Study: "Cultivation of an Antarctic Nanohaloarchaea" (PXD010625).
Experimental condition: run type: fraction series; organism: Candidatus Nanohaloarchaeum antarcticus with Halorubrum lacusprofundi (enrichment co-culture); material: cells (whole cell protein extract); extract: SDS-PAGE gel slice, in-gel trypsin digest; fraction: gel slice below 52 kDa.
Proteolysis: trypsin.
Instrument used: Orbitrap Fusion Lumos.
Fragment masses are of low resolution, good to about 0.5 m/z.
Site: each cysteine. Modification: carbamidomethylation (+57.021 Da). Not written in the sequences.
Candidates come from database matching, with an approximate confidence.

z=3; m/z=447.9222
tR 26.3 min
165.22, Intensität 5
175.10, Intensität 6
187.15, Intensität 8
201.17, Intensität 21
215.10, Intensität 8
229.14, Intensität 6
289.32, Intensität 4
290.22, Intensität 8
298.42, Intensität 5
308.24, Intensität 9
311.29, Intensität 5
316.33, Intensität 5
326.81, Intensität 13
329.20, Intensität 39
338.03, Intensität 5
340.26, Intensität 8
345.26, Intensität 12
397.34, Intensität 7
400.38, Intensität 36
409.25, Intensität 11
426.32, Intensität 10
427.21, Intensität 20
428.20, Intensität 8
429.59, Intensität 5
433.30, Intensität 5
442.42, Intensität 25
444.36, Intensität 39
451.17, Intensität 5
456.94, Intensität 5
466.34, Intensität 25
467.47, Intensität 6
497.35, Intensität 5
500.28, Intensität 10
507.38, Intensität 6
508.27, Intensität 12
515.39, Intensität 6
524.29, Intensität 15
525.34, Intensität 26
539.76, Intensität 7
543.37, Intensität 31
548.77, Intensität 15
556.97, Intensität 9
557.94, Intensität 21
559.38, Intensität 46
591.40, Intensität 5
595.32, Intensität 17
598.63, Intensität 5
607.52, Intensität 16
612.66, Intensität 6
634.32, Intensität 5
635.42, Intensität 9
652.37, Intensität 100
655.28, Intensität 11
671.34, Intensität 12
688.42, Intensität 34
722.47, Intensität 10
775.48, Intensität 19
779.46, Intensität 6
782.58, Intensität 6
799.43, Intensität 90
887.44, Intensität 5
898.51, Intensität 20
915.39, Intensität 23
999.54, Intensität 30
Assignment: KTLTVFGEYRK [secure, 99%]
Mods: none
Molecular formula: C62H100N16O17
Calculated mass: 1340.7452 Da
Precursor mass error: -0.3 ppm
Share of listed intensity explained: 50%
Cleavages seen: 8 of 10
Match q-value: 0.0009
Precursor neutral mass: 1340.745 Da
Order not shown by the fragments: Y9-K11
Interpreted peaks: 652.37 -> y5, 799.43 -> y6, 444.36 -> b4, 400.38 -> y6(2+), 543.37 -> b5, 999.54 -> y8, 525.34 -> b5-H2O, 466.34 -> y3, 427.21 -> b4-NH3, 898.51 -> y7, 595.32 -> y4, 607.52 -> y10(2+), 326.81 -> y5(2+), 500.28 -> y8(2+), 426.32 -> b4-H2O, 556.97 -> y9(2+), 467.47 -> y3 13C, 298.42 -> y4(2+), 634.32 -> y5-H2O